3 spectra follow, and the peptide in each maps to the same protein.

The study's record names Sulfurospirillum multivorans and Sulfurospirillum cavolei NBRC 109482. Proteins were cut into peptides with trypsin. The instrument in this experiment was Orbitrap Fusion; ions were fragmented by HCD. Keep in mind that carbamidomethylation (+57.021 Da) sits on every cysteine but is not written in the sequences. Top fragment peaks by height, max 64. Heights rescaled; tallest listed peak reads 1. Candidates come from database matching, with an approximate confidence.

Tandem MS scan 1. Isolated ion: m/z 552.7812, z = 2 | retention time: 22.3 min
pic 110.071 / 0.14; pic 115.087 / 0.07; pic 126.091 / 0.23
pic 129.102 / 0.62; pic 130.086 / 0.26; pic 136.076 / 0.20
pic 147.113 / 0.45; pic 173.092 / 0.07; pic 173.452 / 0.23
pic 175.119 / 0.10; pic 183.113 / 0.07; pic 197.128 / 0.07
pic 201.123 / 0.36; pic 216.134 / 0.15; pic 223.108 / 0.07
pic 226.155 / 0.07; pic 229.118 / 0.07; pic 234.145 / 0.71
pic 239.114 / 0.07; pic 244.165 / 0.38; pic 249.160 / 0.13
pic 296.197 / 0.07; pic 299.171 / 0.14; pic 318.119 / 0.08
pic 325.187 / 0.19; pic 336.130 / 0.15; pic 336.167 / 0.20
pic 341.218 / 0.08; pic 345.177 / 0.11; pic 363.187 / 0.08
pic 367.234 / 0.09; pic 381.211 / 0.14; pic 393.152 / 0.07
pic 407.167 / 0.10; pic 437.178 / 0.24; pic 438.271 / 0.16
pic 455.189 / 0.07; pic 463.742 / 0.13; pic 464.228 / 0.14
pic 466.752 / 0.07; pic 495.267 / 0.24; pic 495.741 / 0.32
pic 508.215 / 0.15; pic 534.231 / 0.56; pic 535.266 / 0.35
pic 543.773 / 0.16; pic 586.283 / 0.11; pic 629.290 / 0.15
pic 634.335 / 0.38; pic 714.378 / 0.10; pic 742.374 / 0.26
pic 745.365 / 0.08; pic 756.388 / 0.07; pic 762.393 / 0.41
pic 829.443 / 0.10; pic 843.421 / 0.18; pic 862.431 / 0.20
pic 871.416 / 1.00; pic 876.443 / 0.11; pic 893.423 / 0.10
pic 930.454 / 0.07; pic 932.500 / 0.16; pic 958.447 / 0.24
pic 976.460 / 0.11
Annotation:
147.11	y1
234.15	y2
363.19	y3
381.21	y6^2
876.44	y7
495.27	y8^2
229.12	b2
629.29	b5
742.37	b6
871.42	b7
958.45	b8
129.10	y1-H2O
130.09	y1-NH3
216.13	y2-H2O
345.18	y3-H2O
201.12	a2
714.38	a6
843.42	a7
930.45	a8
543.77	prec-H2O^2
Peptide: DIDREIESK (prob. 99%)

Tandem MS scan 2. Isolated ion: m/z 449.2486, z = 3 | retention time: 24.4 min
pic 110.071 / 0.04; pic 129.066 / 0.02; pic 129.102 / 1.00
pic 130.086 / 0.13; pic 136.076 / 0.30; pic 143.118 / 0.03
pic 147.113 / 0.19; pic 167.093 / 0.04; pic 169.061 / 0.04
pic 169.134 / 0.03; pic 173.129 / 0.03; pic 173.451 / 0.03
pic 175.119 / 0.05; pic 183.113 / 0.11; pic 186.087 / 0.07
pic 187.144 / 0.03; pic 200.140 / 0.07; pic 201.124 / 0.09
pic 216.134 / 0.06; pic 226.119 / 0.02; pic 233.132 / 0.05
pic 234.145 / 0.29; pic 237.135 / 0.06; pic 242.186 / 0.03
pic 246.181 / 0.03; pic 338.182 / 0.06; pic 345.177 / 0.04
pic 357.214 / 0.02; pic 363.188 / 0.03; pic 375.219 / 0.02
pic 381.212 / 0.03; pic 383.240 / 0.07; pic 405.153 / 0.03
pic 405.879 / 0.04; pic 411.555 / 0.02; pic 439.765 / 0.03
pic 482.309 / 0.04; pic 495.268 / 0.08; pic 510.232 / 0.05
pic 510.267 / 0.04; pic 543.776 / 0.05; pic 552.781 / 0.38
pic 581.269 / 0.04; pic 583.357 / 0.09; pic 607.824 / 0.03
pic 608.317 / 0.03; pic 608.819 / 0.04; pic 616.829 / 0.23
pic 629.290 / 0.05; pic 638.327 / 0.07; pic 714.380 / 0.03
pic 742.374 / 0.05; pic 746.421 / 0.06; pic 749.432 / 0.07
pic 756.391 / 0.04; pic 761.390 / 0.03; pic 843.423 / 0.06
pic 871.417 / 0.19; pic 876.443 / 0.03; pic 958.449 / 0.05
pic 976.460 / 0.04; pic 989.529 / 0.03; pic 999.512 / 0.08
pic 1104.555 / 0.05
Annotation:
147.11	y1
234.15	y2
363.19	y3
381.21	y6^2
876.44	y7
989.53	y8
495.27	y8^2
1104.56	y9
552.78	y9^2
616.83	y10^2
411.56	y10^3
242.19	b2
357.21	b3
129.10	y1-H2O
130.09	y1-NH3
216.13	y2-H2O
345.18	y3-H2O
543.78	y9-H2O^2
607.82	y10-H2O^2
608.32	y10-NH3^2
608.82	y10-NH3^2 isotope
Peptide: LKDIDREIESK (prob. 99%)

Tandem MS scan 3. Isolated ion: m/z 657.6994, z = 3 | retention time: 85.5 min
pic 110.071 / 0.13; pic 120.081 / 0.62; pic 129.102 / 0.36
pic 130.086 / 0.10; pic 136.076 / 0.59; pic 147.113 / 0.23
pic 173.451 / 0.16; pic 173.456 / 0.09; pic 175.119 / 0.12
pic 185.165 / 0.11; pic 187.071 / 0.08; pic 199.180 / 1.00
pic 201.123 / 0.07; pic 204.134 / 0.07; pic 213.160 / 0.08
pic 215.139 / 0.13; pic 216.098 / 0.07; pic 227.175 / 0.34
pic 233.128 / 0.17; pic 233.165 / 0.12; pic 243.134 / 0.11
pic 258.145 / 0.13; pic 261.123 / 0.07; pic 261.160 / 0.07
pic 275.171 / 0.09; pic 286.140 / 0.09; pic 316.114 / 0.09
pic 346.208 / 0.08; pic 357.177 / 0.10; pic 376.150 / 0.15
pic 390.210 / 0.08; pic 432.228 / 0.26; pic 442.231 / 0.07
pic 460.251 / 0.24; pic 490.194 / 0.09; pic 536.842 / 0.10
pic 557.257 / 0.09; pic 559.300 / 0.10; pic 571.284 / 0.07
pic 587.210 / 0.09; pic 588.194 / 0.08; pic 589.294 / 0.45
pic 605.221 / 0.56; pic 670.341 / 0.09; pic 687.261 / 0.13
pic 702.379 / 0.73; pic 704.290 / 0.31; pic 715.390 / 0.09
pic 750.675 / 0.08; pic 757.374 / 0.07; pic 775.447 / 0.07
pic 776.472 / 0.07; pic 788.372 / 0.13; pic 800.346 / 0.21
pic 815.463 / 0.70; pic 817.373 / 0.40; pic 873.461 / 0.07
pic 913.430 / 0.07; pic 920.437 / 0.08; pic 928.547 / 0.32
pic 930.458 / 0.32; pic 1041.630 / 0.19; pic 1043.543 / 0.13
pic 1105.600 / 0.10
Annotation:
147.11	y1
275.17	y2
346.21	y3
460.25	y4
589.29	y5
702.38	y6
815.46	y7
928.55	y8
1041.63	y9
227.18	b2
930.46	b8
1043.54	b9
129.10	y1-H2O
130.09	y1-NH3
258.15	y2-NH3
571.28	y5-H2O
913.43	b8-NH3
199.18	a2
185.17	internal VL-CO
213.16	internal VL
215.14	internal LE-CO
233.13	internal PY-CO
243.13	internal LE
261.12	internal PY
357.18	internal LEN
376.15	internal PYD
442.23	internal NDVL
490.19	internal PYDN
605.22	internal PYDND
704.29	internal PYDNDV
136.08	Y immonium
Peptide: LIPYDNDVLIILENAQK (prob. 99%)

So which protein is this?
ATP-dependent zinc metalloproteinase (SMUL_1694, A0AA86ALC9, Sulfurospirillum multivorans).

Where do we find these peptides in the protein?
LKDIDREIESK (436-446), DIDREIESK (438-446), LIPYDNDVLIILENAQK (498-514).

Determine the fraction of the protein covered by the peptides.
The coverage comes to 28 of 553 residues, or 5%.